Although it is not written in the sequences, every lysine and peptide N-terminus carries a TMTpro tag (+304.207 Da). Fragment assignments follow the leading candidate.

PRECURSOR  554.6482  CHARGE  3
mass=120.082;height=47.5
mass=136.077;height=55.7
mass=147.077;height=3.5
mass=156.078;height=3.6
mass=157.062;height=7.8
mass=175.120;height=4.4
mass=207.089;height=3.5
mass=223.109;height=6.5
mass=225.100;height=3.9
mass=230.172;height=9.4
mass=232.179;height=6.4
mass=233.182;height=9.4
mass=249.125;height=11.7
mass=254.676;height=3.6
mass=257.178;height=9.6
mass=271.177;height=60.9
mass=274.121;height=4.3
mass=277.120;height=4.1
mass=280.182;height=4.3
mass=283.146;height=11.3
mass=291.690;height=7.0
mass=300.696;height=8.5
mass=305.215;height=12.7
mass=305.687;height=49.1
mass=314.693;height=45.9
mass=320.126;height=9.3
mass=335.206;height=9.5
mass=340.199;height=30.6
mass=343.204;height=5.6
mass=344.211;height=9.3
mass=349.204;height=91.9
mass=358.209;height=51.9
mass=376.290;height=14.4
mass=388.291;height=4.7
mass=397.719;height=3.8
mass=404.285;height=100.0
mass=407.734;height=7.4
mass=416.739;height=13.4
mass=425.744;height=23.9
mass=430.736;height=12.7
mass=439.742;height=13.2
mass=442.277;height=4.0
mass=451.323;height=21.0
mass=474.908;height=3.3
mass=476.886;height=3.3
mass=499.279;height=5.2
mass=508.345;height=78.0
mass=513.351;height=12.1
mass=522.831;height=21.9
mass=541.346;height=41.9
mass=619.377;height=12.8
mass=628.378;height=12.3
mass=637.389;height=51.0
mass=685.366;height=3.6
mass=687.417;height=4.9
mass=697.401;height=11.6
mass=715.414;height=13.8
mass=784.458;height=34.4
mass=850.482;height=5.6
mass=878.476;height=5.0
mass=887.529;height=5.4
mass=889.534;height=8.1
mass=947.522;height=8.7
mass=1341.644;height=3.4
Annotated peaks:
120.08  Imm-F
136.08  Imm-Y
207.09  internal HS-H2O
225.10  internal HS
249.13  internal FE-CO
254.68  y2(2+)
271.18  b2(2+)
277.12  internal FE
305.22  intact tag
305.69  b3-H2O(2+)
314.69  b3(2+)
349.20  b4-H2O(2+)
358.21  b4(2+)
376.29  a1
404.29  b1
430.74  b5-H2O(2+)
439.74  b5(2+)
451.32  y1
508.35  y2
513.35  a2
541.35  b2
619.38  y3-H2O
628.38  b3
637.39  y3
687.42  a4
697.40  b4-H2O
715.41  b4
784.46  y4
850.48  a5
878.48  b5
947.52  y5
Matches:
- VHSSYFEGK - 99%
Modified residues: only the fixed ones
Formula: C64[13C]14H118N14[15N]4O21
Explained intensity: 77%
Bond coverage: 8 of 8
From protein: IQ motif and SEC7 domain-containing protein 1 (Iqsec1, Q8R0S2)
Residues: 186-194
Precursor neutral mass: 1660.923 Da

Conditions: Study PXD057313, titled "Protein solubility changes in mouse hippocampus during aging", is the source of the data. Derived from Mus musculus. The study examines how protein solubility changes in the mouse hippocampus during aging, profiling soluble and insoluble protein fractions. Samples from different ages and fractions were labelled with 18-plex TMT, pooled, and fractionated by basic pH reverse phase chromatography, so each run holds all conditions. Sample conditions: run type: fraction series; material: hippocampus; fraction: 1. Proteins were digested with trypsin. The measurements used Orbitrap Exploris 480 as the mass spectrometer and HCD for fragmentation.